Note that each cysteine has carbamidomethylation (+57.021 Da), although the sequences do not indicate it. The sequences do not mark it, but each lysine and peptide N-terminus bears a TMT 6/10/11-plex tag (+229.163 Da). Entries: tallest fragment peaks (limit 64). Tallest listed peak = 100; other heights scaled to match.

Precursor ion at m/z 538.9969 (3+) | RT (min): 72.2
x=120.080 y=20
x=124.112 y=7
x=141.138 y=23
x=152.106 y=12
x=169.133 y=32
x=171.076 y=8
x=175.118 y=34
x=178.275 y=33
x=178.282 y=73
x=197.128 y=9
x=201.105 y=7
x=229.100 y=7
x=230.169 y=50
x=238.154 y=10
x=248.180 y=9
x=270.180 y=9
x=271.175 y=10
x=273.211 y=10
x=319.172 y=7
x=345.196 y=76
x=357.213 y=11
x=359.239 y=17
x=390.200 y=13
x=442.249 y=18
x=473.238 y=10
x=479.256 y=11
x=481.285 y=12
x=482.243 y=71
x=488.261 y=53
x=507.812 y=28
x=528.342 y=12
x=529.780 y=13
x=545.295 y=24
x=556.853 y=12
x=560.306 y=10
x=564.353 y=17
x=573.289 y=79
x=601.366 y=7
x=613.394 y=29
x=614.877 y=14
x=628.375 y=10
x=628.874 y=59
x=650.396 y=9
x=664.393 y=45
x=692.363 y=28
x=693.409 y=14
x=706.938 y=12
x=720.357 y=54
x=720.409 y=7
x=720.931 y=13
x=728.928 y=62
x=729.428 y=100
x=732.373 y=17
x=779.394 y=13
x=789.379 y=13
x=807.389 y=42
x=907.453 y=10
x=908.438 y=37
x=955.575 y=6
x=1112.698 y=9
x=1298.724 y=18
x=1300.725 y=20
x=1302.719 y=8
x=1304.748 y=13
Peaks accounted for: 175.118: y(1), 230.169: whole tag, 271.175: y(2)-NH3, 359.239: y(3), 390.200: b(1), 507.812: b(5)(2+), 528.342: y(7)(2+), 556.853: y(8)(2+), 560.306: b(3), 564.353: b(6)(2+), 601.366: y(5), 613.394: y(9)(2+), 628.874: b(7)(2+), 664.393: b(8)(2+), 720.931: b(9)(2+), 1112.698: y(8)
Best hit: CLGPKIEALR (99%)
Precursor mass error: -0.3 ppm | Intensity explained: 24% | Cleavages seen: 8 of 9 | Protein match: Albumin (ALB, P49822) | Residues: 201-210 | Neutral mass: 1613.969 Da | Peptide ends: one end was not made by the enzyme

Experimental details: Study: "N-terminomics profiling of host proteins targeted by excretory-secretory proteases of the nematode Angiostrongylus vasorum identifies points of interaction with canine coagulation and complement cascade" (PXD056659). The study covers Canis lupus familiaris and Angiostrongylus vasorum. The study asks which canine blood proteins are cleaved by excretory/secretory proteins (ESP, containing proteases) of the nematode Angiostrongylus vasorum. Plasma and serum from 5 healthy dogs were incubated with ESP or PBS. N-terminal peptides were enriched by TAILS with TMT10plex labelling, so each run holds all 10 samples of one material, injected in technical triplicate. Sample details: material: serum; health: healthy; tmt channels: Angiostrongylus vasorum ESP-treated and PBS control, 5 dogs each; extract: post-polymer N-terminal peptides (TAILS). Digestion enzyme: trypsin. MS instrument: Orbitrap Fusion Lumos | fragmentation: HCD.